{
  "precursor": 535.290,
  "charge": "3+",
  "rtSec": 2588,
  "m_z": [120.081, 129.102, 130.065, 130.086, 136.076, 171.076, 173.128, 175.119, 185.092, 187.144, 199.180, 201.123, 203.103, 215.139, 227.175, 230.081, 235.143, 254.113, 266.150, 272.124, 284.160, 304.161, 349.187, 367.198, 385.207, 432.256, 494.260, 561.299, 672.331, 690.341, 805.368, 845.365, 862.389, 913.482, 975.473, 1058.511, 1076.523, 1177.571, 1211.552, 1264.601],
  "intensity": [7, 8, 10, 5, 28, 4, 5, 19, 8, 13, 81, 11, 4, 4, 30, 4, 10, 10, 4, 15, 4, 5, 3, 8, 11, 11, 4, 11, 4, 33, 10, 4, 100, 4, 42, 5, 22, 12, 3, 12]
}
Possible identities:
* ILLSTTIGDEEKER (confidence 0.99)
Explained intensity: 76%
Cleavages seen: 12 of 13
Protein match: Putative alp7A (BG04_5864, A0A0B6AWW0)
Location: 56-69
Ion assignments:
  862.389 y7
  199.180 a2
  975.473 y8
  690.341 y5
  227.175 b2
  1076.523 y9
  175.119 y1
  187.144 int(TI-28)
  1264.601 y11
  1177.571 y10
  432.256 y3
  561.299 y4
  201.123 int(LS)
  805.368 y6
  185.092 int(TT-18)
  304.161 y2
  173.128 int(LS-28)
  1058.511 y9-18
  203.103 int(TT)
  845.365 y7-17
  672.331 y5-18
  215.139 int(TI)

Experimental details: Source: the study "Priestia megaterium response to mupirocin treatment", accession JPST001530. The sample analysed here came from Priestia megaterium NBRC 15308 = ATCC 14581. Conditions of this sample: strain: NBRC 15308 (ATCC 14581). The peptides result from digestion with trypsin. The measurements were made on Q Exactive.